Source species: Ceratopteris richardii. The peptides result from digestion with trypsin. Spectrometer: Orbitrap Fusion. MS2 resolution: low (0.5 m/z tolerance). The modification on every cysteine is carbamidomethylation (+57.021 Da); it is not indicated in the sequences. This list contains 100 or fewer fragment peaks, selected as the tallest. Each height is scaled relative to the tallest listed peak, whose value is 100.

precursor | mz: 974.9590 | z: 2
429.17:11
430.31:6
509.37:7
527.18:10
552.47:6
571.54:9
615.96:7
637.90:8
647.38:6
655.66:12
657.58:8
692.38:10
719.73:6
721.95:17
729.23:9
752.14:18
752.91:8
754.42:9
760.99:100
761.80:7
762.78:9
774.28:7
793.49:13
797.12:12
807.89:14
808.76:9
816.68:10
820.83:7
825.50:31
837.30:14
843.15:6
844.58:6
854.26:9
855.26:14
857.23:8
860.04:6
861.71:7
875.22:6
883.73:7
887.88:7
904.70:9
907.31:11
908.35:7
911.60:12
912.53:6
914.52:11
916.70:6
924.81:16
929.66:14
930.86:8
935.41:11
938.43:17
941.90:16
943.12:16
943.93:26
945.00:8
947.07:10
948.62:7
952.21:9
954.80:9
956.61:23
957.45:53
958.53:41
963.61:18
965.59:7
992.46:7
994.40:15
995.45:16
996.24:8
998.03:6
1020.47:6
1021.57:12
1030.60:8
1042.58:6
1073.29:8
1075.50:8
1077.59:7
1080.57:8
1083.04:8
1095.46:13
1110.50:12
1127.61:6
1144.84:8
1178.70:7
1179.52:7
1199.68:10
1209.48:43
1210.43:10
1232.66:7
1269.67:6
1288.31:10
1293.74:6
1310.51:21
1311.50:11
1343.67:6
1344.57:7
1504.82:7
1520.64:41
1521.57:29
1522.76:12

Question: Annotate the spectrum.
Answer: 907.31 is y8; 994.40 is y9; 1095.46 is y10; 1209.48 is y11; 1310.51 is y12; 655.66 is y12++; 1520.64 is y14; 760.99 is y14++; 825.50 is y15++; 429.17 is b3; 1042.58 is b9; 837.30 is b7-NH3; 938.43 is b8-NH3; 908.35 is y8 iso1; 1210.43 is y11 iso1; 1311.50 is y12 iso1; 1521.57 is y14 iso1

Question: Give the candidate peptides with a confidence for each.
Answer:
1. WIEPLTNTSADM[Oxidation]EAAQR: 99%

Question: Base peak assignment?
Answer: You are looking at y14++ at m/z 760.99, which corresponds to the last 14 residues (PLTNTSADMEAAQR), charge 2+.

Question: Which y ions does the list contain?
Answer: y8, y9, y10, y11, y12, y14 and y15.

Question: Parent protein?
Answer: Beta-glucosidase (KP509_04G111300, A0A8T2V0L3), residues 309 to 325.